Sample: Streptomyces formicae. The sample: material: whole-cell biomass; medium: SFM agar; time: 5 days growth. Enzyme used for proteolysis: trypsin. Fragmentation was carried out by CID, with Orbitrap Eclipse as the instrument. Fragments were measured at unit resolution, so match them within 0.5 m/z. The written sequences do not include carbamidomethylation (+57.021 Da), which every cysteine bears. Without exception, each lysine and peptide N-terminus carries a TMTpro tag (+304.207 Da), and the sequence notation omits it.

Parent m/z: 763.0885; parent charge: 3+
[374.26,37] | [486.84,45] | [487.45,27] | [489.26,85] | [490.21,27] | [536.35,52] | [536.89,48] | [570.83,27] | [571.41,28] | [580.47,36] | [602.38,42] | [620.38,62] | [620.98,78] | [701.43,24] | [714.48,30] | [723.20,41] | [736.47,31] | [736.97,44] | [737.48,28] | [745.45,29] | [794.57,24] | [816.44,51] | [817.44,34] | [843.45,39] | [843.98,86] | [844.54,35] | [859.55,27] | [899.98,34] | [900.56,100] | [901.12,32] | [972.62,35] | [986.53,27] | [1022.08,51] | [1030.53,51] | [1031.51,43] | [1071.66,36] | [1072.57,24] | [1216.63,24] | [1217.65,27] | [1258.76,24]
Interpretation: LDTPAGLVSVDVDVLDGAAR, probability 90%
Modifications: only the fixed ones
Formula: C93[13C]7H168N24[15N]2O34
Share of listed intensity explained: 45%
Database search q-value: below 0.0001
Protein: 4-hydroxyproline epimerase (KY5_6953c, A0A291QJT1)
Fragment matches:
ion	m/z
y4	374.26
y5	489.26
y5 iso1	490.21
y6	602.38
b10-H2O²⁺	620.38
y7	701.43
b12²⁺	736.47
y8	816.44
y8 iso1	817.44
b14²⁺	843.45
b6	859.55
b15²⁺	899.98
b7	972.62
b17²⁺	986.53
y10	1030.53
y10 iso1	1031.51
b8	1071.66
b8 iso1	1072.57
y12	1216.63